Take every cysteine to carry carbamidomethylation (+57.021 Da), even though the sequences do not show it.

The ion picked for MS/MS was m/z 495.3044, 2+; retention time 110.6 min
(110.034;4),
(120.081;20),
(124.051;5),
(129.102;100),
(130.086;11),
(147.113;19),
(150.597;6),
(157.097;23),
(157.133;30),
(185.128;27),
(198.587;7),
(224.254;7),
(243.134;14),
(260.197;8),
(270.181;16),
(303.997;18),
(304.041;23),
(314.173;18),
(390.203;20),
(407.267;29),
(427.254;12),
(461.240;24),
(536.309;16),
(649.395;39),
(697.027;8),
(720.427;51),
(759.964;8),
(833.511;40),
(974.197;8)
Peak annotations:
y1+	147.113
y2+	260.197
y3+	407.267
y4+	536.309
y5+	649.395
y6+	720.427
y7+	833.511
b2+	157.097
b3+	270.181
y1-NH3+	130.086
a2+	129.102
internal LA-CO	157.133
internal LA	185.128
internal LE	243.134
internal ALE	314.173
internal LEF	390.203
internal LALE	427.254
internal ALEF	461.240
immonium F	120.081
Peptide: GVLALEFIK
Conf.: 99%
PTMs: none
Chemical formula: C48H80N10O12
Monoisotopic mass: 988.5957 Da
Precursor error: -1.5 ppm
From protein: Type II DNA modification enzyme (HCBAA847_2273, A0AAI8MPN6)
Protein positions: 108-116
Taxon: Helicobacter cinaedi

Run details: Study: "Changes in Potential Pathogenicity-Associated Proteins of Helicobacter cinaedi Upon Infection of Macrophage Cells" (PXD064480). The material is from Helicobacter cinaedi CCUG 18818 = ATCC BAA-847. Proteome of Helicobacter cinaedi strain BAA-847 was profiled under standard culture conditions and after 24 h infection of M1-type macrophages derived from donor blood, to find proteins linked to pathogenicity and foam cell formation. Enzymatic digestion was performed using trypsin. Instrument: Q Exactive HF.